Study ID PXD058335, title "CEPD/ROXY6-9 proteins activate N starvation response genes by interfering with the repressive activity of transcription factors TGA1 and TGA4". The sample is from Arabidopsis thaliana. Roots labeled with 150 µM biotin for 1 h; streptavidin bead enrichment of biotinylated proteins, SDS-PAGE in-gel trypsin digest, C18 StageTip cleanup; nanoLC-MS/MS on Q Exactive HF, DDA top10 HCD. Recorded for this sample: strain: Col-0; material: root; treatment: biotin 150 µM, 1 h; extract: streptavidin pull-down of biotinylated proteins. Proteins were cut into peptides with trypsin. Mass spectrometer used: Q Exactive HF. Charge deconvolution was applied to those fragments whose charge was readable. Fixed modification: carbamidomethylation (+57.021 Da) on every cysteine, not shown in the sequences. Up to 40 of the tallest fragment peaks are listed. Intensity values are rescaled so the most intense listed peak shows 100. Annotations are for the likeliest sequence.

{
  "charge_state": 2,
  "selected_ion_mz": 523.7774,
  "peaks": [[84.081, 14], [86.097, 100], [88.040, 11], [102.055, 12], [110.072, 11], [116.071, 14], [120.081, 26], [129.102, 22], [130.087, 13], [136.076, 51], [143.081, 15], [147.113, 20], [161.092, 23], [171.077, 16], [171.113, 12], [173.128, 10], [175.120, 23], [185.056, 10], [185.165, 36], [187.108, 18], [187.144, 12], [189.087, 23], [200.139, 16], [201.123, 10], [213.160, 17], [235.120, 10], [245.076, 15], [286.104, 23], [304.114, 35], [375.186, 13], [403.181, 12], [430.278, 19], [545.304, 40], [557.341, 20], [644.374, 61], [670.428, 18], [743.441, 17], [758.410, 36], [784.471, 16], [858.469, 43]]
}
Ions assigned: 175.120: y_1; 430.278: y_4; 545.304: y_5; 644.374: y_6; 743.441: y_7; 858.469: y_8; 189.087: b_2; 304.114: b_3; 403.181: b_4; 171.077: b_2-H2O; 286.104: b_3-H2O; 161.092: a_2; 375.186: a_4; 86.097: immonium L/I; 88.040: immonium D
Possible sequences:
#1 STDVVDAIAR	99%
PTMs: none | Calculated monoisotopic mass: 1045.5404 Da | Mass error: -0.1 ppm | Share of listed intensity explained: 50% | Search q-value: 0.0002 | Protein match: NADH dehydrogenase [ubiquinone] flavoprotein 1, mitochondrial (At5g08530, Q9FNN5) | Location: 383-392 | Precursor neutral mass: 1045.540 Da | Residues whose order the peaks leave open: S1-T2, A7-A9